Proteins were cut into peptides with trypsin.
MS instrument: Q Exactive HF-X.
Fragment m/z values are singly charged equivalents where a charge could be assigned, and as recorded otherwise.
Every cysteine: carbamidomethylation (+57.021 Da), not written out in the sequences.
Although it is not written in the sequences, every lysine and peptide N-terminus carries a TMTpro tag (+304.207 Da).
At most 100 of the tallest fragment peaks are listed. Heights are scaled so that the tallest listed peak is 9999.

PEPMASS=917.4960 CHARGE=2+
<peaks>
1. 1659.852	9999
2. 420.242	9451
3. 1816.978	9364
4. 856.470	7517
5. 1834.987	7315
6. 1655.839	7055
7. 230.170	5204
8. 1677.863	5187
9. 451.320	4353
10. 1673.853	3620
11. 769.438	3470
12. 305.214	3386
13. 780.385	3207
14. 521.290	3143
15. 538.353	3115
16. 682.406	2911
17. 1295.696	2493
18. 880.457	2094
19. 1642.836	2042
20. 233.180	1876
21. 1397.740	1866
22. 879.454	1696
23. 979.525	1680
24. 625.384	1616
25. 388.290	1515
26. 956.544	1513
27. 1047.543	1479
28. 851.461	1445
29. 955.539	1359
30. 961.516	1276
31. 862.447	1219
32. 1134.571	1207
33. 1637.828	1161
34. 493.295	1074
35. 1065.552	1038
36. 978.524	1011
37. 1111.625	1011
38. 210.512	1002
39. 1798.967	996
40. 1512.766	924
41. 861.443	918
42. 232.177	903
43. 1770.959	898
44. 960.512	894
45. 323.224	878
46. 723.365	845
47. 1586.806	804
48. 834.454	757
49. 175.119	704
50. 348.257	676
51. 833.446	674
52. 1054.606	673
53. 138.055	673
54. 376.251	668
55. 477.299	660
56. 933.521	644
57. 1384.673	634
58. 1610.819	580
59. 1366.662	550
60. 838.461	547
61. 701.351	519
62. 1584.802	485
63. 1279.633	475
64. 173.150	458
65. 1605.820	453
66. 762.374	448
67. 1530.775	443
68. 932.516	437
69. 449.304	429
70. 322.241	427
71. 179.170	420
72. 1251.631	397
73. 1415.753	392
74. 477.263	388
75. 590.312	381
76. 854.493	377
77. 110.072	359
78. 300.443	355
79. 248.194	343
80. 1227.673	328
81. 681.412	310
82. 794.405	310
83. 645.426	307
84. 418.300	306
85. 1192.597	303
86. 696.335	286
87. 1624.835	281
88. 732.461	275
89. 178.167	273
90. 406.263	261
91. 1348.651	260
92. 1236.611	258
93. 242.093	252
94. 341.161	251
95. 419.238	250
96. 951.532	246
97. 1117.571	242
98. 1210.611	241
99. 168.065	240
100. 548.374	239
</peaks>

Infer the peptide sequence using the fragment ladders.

Precursor neutral mass is 1832.977 Da (m/z 917.4960, charge state 2+).

y ions read from the C-terminal end; the starting point is water plus a proton (19.018):
y1 451.320: +432.302 = K(+304.21)
y2 538.353: +87.033 = S
y3 625.384: +87.031 = S
y4 682.406: +57.022 = G
y5 769.438: +87.032 = S
y6 856.470: +87.032 = S
y7 955.539: +99.069 = V
y8 1054.606: +99.067 = V
y9 1111.625: +57.019 = G
The gap from the last y ion to the whole peptide (MH+) is 722.36, which corresponds to an unread stretch

b ions: N-terminus first, starting mass one proton (1.007):
b1 420.242: +419.235 = D with the terminal +304.21
b2 521.290: +101.048 = T
b? 723.365: +202.075 = a gap (could be A + M, or D + S, in either order)
b? 780.385: +57.020 = G
b? 879.454: +99.069 = V
b? 978.524: +99.070 = V
b? 1065.552: +87.028 = S

Partial sequence: DT(202.075 Da)GVVSSGSSK.

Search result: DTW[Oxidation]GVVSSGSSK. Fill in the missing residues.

- W[Oxidation]: calculated 202.074, observed 202.075
Total: 1832.977 Da calculated, 1832.977 Da from the precursor.

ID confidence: 90%
Peak assignments: 451.320 [y1+ +K], 538.353 [y2+ +S], 625.384 [y3+ +S], 682.406 [y4+ +G], 769.438 [y5+ +S], 856.470 [y6+ +S], 955.539 [y7+ +V], 1054.606 [y8+ +V], 1111.625 [y9+ +G], 420.242 [b1+ +D], 521.290 [b2+ +T], 723.365 [b3+ +W[Oxidation]], 780.385 [b4+ +G], 879.454 [b5+ +V], 978.524 [b6+ +V], 1065.552 [b7+ +S], 838.461 [y6-H2O+], 1295.696 [y10-H2O+], 762.374 [b4-H2O+], 861.443 [b5-H2O+], 960.512 [b6-H2O+], 1047.543 [b7-H2O+], 1134.571 [b8-H2O+], 493.295 [a2+], 851.461 [a5+], 305.214 [whole tag], 956.544 [y7+ 13C]